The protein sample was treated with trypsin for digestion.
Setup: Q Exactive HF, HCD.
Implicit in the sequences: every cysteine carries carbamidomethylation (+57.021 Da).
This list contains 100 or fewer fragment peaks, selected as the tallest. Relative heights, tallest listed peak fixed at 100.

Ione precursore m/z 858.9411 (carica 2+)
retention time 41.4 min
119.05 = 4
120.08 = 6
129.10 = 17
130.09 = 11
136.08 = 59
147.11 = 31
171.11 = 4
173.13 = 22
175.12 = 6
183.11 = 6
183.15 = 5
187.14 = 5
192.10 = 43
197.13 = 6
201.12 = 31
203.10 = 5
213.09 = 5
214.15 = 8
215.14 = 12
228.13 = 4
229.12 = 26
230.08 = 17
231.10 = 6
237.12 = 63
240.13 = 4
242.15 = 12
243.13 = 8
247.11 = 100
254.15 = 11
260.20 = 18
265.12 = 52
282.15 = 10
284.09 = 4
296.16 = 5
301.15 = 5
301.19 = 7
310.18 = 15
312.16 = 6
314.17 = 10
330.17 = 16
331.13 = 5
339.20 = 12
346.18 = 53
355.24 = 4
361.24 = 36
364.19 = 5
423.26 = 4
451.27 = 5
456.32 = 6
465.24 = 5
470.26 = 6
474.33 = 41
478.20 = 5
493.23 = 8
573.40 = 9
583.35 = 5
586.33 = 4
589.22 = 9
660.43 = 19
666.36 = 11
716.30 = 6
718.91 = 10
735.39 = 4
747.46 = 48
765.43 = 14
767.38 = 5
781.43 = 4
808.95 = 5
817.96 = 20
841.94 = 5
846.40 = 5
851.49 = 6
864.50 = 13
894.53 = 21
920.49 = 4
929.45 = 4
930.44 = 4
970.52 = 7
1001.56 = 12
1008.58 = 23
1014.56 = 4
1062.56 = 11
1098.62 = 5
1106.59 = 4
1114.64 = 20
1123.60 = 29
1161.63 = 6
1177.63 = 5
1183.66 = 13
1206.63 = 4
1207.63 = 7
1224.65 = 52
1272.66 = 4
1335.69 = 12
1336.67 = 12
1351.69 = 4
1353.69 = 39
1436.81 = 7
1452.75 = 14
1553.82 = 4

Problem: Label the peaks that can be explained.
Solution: 120.08 -> Imm-F | 129.10 -> y1-H2O+ | 130.09 -> y1-NH3+ | 136.08 -> Imm-Y | 147.11 -> y1+ | 173.13 -> internal-TV-CO | 183.11 -> internal-TV-H2O | 187.14 -> internal-LT-CO | 197.13 -> internal-LT-H2O | 201.12 -> internal-TV | 203.10 -> internal-ET-CO | 213.09 -> internal-ET-H2O | 215.14 -> internal-LT | 229.12 -> internal-VE | 231.10 -> internal-ET | 237.12 -> a2+ | 247.11 -> b2-H2O+ | 260.20 -> y2+ | 265.12 -> b2+ | 312.16 -> internal-TVE-H2O | 330.17 -> internal-TVE | 331.13 -> internal-TDN | 346.18 -> b3-H2O+ | 361.24 -> y3+ | 364.19 -> b3+ | 456.32 -> y4-H2O+ | 465.24 -> a4+ | 474.33 -> y4+ | 478.20 -> internal-TDNF | 493.23 -> b4+ | 573.40 -> y5+ | 660.43 -> y6+ | 747.46 -> y7+ | 894.53 -> y8+ | 1008.58 -> y9+ | 1123.60 -> y10+ | 1206.63 -> y11-H2O+ | 1207.63 -> y11-NH3+ | 1224.65 -> y11+ | 1335.69 -> y12-H2O+ | 1336.67 -> y12-NH3+ | 1353.69 -> y12+ | 1452.75 -> y13+ | 1553.82 -> y14+

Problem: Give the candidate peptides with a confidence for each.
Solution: YTVETDNFSSVLTIK [0.99]

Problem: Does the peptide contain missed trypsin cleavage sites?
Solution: None present.

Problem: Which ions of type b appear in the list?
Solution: b2, b3 and b4.

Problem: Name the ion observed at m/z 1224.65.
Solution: mz=1224.65; ion=y11+; description=the last 11 residues (TDNFSSVLTIK), charge 1+